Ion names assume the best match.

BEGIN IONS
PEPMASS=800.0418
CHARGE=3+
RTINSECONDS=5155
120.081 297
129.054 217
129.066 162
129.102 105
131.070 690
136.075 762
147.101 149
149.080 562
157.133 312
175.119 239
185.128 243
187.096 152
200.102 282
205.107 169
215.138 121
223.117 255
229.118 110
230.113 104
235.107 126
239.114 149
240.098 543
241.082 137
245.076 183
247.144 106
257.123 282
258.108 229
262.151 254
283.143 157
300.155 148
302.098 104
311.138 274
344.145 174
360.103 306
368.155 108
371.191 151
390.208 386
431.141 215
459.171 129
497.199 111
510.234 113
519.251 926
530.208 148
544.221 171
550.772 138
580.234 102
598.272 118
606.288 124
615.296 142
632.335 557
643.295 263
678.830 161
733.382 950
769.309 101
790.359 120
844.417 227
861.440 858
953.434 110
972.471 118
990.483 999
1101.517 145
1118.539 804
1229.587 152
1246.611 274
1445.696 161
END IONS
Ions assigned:
- 175.119: y1+
- 262.151: y2+
- 390.208: y3+
- 519.251: y4+
- 632.335: y5+
- 733.382: y6+
- 861.440: y7+
- 990.483: y8+
- 1118.539: y9+
- 1246.611: y10+
- 1445.696: y12+
- 185.128: b2+
- 300.155: b3+
- 544.221: b5+
- 643.295: b6+
- 790.359: b7+
- 953.434: b8+
- 187.096: y3-NH3++
- 844.417: y7-NH3+
- 972.471: y8-H2O+
- 1101.517: y9-NH3+
- 550.772: y9-H2O++
- 615.296: y10-NH3++
- 678.830: y11-H2O++
- 157.133: a2+
- 200.102: int. AQ
- 215.138: int. TI
- 229.118: int. EV
- 230.113: int. QT
- 235.107: int. YA
- 240.098: int. QE-H2O
- 245.076: int. DE
- 247.144: int. VF
- 257.123: int. QQ
- 258.108: int. QE
- 283.143: int. FY-CO
- 302.098: int. ADD
- 311.138: int. FY
- 344.145: int. DEV
- 360.103: int. DDE
- 371.191: int. IEQ
- 431.141: int. ADDE
- 459.171: int. DDEV
- 510.234: int. FYAQ
- 120.081: imm F
- 136.075: imm Y
Call: LADDEVFYAQQQEQTIEQSR
Confidence: very high
Formula: C102H156N28O39 | Calculated monoisotopic mass: 2397.1084 Da | Error: -2.0 ppm | Explained intensity: 79% | Cleavages seen: 16 of 19 | Precursor neutral mass: 2397.104 Da | Order taken from the database: L1-A2, D4-E5, A9-Q10

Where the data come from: Sample species: Marchantia polymorpha. Peptides were produced with trypsin as the protease. The fragmentation method was HCD, and the measurements were made on Orbitrap Exploris 480.